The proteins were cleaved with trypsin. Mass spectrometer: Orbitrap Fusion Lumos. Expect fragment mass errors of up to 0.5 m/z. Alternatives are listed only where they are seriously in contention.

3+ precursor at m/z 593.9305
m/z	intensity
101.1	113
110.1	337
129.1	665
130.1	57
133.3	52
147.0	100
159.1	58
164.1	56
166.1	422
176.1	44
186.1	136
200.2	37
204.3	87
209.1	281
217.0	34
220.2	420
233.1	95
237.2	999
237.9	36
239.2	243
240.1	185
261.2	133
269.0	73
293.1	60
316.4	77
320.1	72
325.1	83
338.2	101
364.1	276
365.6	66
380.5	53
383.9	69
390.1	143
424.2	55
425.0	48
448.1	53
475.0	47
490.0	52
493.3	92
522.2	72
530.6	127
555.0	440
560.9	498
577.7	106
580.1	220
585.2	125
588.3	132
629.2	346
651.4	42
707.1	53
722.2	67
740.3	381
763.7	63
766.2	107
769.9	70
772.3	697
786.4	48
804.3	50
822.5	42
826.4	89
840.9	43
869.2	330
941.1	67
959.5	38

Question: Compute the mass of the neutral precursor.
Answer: Result 1778.770 Da; calc: (m/z − 1.00728) × 3.

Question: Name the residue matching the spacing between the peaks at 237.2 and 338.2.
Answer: Delta = 101.0; match: threonine (T) (residue mass 101.0).

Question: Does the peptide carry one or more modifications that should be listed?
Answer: Reportable modification: yes; carbamidomethylation on C10 and carbamidomethylation on C13.

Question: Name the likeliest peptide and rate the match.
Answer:
* VHTGQKPYEC[Carbamidomethyl]SEC[Carbamidomethyl]GK, probability 0.99

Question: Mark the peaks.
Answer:
y1 147.0
y2 204.3
y3 364.1
y4 493.3
y5 580.1
y6 740.3
y7 869.2
y10²⁺ 629.2
y13²⁺ 772.3
y14²⁺ 840.9
y14³⁺ 560.9
b2 237.2
b3 338.2
b6 651.4
y1-H2O 129.1
y2-H2O 186.1
b3-H2O 320.1
a2 209.1
precursor-H2O³⁺ 588.3
immonium H 110.1

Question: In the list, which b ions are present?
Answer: b2, b3 and b6.